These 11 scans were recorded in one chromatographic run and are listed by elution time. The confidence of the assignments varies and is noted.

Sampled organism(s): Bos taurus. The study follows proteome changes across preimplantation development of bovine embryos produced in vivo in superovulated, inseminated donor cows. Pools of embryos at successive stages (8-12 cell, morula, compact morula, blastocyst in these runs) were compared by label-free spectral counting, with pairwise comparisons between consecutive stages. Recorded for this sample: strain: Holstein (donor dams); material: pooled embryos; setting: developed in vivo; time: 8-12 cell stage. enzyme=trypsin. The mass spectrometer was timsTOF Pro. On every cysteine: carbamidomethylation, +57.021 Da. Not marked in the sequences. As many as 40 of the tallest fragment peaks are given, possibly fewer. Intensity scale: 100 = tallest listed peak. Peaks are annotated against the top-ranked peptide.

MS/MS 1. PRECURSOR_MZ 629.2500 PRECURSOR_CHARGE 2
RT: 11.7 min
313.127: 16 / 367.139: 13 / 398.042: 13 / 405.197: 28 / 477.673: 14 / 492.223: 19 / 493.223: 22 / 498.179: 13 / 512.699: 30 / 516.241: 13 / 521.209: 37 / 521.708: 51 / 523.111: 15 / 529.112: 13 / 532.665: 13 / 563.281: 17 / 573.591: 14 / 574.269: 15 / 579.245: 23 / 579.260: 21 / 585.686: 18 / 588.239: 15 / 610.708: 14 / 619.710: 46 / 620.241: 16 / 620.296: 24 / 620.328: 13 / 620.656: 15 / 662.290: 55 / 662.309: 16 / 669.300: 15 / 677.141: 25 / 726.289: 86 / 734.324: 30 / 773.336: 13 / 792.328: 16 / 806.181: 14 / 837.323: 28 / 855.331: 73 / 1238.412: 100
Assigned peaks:
405.197 y3
492.223 y4
579.260 y5
726.289 y6
855.331 y7
521.209 y8^2+
662.290 y6-CH4SO
837.323 y7-H2O
512.699 y8-NH3^2+
620.241 precursor-H2O^2+
Proposed peptide: ESWEM[+15.9949]SSEEK
Certainty: 99%
Order not fixed by the main ion series: E1-S2, E8-K10

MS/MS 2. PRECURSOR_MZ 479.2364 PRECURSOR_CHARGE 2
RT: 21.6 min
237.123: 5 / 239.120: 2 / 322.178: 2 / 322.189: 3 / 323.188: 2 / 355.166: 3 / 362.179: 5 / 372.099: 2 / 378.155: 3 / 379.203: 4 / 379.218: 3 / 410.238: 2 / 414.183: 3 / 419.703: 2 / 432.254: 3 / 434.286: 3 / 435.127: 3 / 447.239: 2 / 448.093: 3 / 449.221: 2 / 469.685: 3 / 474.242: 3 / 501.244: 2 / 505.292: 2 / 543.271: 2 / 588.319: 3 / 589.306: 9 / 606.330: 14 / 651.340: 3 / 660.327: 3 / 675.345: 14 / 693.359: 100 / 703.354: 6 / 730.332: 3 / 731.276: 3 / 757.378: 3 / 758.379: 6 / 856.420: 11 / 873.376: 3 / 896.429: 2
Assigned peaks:
322.189 y2
379.203 y3
606.330 y5
693.359 y6
856.420 y7
362.179 y3-NH3
589.306 y5-NH3
675.345 y6-H2O
419.703 y7-H2O^2+
237.123 a2
Proposed peptide: TYSQVGFR
Certainty: 90%
Order not fixed by the main ion series: Q4-V5, F7-R8

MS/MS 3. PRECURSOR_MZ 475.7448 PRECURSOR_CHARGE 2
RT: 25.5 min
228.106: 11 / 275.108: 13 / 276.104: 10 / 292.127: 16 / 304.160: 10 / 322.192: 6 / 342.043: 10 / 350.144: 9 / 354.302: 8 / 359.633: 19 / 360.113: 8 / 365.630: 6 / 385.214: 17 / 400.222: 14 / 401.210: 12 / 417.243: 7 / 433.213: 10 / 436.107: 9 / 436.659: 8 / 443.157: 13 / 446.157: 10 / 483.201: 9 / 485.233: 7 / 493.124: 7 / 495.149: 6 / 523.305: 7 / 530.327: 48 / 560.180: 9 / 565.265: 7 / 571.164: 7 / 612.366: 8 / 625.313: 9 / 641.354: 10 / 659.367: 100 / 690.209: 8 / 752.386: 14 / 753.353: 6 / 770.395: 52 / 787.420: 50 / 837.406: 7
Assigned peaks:
304.160 y2
417.243 y3
530.327 y4
659.367 y5
787.420 y6
292.127 b2
400.222 y3-NH3
641.354 y5-H2O
770.395 y6-NH3
385.214 y6-H2O^2+
Proposed peptide: YQELLER
Certainty: 99%
Order not fixed by the main ion series: E6-R7

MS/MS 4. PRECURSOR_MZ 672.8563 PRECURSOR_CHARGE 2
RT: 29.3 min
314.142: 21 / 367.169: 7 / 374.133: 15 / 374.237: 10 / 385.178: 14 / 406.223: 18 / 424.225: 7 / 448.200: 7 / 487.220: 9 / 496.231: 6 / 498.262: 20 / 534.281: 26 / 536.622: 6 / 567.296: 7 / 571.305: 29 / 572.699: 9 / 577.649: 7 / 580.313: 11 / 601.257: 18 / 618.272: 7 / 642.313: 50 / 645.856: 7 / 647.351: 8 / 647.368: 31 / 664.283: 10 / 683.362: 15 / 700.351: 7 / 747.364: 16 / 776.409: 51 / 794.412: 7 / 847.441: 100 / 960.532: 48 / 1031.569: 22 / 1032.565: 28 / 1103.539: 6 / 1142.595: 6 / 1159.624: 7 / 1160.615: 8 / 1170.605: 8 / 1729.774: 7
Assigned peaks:
406.223 y4
534.281 y5
647.368 y6
776.409 y7
847.441 y8
424.225 y8^2+
960.532 y9
1031.569 y10
1159.624 y11
580.313 y11^2+
314.142 b3
385.178 b4
498.262 b5
1142.595 y11-NH3
571.305 y11-H2O^2+
367.169 b4-H2O
1032.565 y10 isotope
Proposed peptide: GQQALAEIQATSK
Certainty: 99%
Order not fixed by the main ion series: G1-Q2, A10-K13

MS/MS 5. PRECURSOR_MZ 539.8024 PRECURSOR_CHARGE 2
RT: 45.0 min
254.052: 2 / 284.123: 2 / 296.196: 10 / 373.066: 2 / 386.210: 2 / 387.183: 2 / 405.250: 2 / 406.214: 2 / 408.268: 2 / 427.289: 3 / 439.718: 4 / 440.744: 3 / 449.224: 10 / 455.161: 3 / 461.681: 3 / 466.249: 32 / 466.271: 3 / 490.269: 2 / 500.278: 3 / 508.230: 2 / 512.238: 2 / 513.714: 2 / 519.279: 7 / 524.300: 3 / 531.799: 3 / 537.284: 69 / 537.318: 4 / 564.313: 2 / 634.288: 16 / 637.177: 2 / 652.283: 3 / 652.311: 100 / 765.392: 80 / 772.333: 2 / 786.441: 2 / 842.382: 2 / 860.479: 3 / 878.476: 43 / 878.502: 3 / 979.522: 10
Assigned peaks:
466.249 y4
652.311 y5
765.392 y6
427.289 b4
296.196 b3-H2O
Proposed peptide: LLSLWGFSR
Certainty: 65%
Competing matches: LSLLWGFSR [10%]

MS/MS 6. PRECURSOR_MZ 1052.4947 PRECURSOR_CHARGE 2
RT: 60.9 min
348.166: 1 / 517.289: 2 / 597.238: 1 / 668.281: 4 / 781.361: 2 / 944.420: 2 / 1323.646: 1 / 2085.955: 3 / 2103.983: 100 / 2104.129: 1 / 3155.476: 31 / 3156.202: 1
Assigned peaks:
517.289 y5
1323.646 y12
597.238 b5
668.281 b6
781.361 b7
944.420 b8
348.166 b3-H2O
2103.983 precursor
Proposed peptide: HIDCAAIYGNETEIGEALK
Certainty: 90%
Order not fixed by the main ion series: H1-A5, G9-I14, G15-K19

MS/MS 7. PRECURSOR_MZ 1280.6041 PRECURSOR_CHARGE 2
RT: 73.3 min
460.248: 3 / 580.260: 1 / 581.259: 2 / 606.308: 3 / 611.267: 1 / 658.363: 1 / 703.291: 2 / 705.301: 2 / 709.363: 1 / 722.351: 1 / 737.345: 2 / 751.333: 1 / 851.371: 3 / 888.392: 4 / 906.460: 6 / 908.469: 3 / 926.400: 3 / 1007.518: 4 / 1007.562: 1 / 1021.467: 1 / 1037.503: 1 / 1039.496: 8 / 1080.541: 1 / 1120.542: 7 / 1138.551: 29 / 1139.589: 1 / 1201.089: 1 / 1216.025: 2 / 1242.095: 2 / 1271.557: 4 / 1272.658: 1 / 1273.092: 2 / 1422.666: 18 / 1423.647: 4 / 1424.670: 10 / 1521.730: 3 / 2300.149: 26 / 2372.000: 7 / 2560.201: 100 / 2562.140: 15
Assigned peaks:
460.248 y4
906.460 y8
1007.518 y9
1422.666 y13
1521.730 y14
580.260 b5
926.400 b9
1039.496 b10
1138.551 b11
851.371 b8-H2O
1021.467 b10-H2O
1120.542 b11-H2O
2560.201 precursor
Proposed peptide: VSEYTSTTGLVPCSATPTTFGDLR
Certainty: 90%
Order not fixed by the main ion series: V1-T5, S6-G9, P12-A15, P17-F20, G21-R24

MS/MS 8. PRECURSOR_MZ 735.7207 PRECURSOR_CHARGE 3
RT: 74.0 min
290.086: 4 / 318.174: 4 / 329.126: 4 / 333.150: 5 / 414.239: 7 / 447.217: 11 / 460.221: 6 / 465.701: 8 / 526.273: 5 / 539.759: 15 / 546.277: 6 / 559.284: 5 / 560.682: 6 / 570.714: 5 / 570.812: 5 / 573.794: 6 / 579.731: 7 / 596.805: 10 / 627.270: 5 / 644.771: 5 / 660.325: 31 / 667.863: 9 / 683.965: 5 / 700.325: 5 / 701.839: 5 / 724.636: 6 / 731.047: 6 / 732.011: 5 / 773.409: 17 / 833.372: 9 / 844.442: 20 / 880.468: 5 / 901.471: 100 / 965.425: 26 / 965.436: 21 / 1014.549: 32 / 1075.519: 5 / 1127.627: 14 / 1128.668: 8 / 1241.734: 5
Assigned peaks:
318.174 y3
447.217 y4
546.277 y5
660.325 y6
773.409 y7
844.442 y8
901.471 y9
1014.549 y10
1127.627 y11
965.436 b9
539.759 b10^2+
833.372 b8-H2O
Proposed peptide: GHLDNISNNLLIGAINVENGK
Certainty: 90%
Order not fixed by the main ion series: G1-N9, N19-K21

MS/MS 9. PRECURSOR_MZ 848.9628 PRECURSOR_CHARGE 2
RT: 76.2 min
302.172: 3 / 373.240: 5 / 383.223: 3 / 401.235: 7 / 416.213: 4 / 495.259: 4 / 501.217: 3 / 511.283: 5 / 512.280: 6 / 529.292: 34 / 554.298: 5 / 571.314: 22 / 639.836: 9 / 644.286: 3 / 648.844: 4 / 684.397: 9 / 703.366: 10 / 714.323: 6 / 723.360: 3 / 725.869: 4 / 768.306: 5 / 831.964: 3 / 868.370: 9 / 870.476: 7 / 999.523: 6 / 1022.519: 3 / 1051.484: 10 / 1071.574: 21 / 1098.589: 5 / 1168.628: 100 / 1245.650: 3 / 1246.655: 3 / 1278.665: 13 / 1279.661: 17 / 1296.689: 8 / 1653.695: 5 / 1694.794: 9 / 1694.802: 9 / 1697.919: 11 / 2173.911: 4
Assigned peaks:
703.366 y5
1071.574 y9
1168.628 y10
1296.689 y11
648.844 y11^2+
302.172 b3
401.235 b4
529.292 b5
1278.665 y11-H2O
1279.661 y11-NH3
639.836 y11-H2O^2+
383.223 b4-H2O
511.283 b5-H2O
373.240 a4
416.213 TSVQ internal
Proposed peptide: ITSVQPPTGLQEWLK
Certainty: 90%
Order not fixed by the main ion series: I1-S3, P7-L10, Q11-K15
Likely co-fragmented peptide: NSSYFVEWIPNNVK, charge 2, m/z 848.91; its peaks: y5 571.314, y6 684.397, y7 870.476, y8 999.523, y9 1098.589, y10 1245.650

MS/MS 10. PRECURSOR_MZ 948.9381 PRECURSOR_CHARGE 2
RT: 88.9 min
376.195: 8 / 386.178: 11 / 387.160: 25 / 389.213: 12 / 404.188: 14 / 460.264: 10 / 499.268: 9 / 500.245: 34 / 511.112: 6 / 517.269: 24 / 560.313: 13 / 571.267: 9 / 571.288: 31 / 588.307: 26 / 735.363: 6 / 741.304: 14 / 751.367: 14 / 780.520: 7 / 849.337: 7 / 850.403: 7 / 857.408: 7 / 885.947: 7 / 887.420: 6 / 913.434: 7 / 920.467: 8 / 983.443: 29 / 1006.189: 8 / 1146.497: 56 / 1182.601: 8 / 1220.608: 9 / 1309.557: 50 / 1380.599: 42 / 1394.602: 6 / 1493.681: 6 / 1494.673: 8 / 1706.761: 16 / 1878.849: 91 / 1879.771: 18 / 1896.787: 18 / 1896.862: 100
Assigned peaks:
741.304 y5
983.443 y7
1146.497 y8
1309.557 y9
1380.599 y10
1493.681 y11
404.188 b4
517.269 b5
588.307 b6
751.367 b7
386.178 b4-H2O
387.160 b4-NH3
499.268 b5-H2O
500.245 b5-NH3
571.288 b6-NH3
376.195 a4
560.313 a6
1896.862 precursor
389.213 AGFL internal
1494.673 y11 isotope
Proposed peptide: QAGFLAYYEICCFVR
Certainty: 90%
Order not fixed by the main ion series: Q1-F4, E9-I10, C11-R15

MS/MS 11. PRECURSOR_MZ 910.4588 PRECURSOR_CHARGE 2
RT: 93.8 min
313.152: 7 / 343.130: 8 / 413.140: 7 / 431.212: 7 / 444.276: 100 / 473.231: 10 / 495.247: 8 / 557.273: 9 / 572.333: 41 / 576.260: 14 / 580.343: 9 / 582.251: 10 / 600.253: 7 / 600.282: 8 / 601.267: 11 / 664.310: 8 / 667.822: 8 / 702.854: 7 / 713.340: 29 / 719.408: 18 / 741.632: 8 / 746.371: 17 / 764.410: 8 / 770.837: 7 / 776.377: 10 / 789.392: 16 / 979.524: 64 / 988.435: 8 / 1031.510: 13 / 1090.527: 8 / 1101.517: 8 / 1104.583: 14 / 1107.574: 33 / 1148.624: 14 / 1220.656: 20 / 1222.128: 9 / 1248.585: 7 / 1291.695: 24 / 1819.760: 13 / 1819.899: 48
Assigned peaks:
444.276 y4
572.333 y5
719.408 y6
979.524 y8
1107.574 y9
1220.656 y10
1291.695 y11
600.253 b6
713.340 b7
988.435 b9
1101.517 b10
1248.585 b11
582.251 b6-H2O
1819.899 precursor
Proposed peptide: DVADQALQM[+15.9949]LFQPLSK
Certainty: 99%
Order not fixed by the main ion series: D1-Q5, P13-K16